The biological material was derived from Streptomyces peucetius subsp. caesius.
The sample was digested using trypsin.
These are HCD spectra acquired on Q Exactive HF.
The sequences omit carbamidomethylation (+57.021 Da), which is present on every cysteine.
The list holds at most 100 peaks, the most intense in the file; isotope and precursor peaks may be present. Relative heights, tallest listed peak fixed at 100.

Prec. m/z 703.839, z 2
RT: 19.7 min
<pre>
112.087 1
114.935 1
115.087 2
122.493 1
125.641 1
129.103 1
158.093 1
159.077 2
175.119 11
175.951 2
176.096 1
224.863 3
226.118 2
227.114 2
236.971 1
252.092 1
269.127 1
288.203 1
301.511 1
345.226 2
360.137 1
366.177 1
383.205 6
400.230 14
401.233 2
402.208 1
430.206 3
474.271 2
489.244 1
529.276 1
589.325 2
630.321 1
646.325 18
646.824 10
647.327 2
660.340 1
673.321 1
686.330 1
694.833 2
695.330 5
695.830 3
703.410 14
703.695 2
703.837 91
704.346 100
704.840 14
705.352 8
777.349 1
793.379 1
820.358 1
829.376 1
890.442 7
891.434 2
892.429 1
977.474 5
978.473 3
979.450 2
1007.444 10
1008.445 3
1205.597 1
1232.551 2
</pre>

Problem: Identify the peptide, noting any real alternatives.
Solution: DASRSPYTEPQR
Confidence: 99%
Alternative assignments: none found

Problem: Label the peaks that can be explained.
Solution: p++ at 703.837, y11++ at 646.325, y3 at 400.230, y1 at 175.119, y11++ iso1 at 646.824, b9 at 1007.444, y7 at 890.442, y3-NH3 at 383.205, y8 at 977.474, p-NH3++ at 695.330, b9 iso1 at 1008.445, y8 iso1 at 978.473, p-NH3++ iso1 at 695.830, b4 at 430.206, y11++ iso2 at 647.327, p-H2O++ at 694.833, PQ internal at 226.118, a2 at 159.077, b11 at 1232.551, y3 iso1 at 401.233, a9 at 979.450, y4 at 529.276, y5 at 630.321, y1-NH3 at 158.093, b7 at 777.349, y8++ at 489.244, y6 at 793.379, imm R-NH3 at 112.087, a4 at 402.208

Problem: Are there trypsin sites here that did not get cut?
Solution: The number of missed sites is 1: after R4.

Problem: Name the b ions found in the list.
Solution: b4, b7, b9 and b11.

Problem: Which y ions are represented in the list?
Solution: y1, y3, y4, y5, y6, y7, y8 and y11.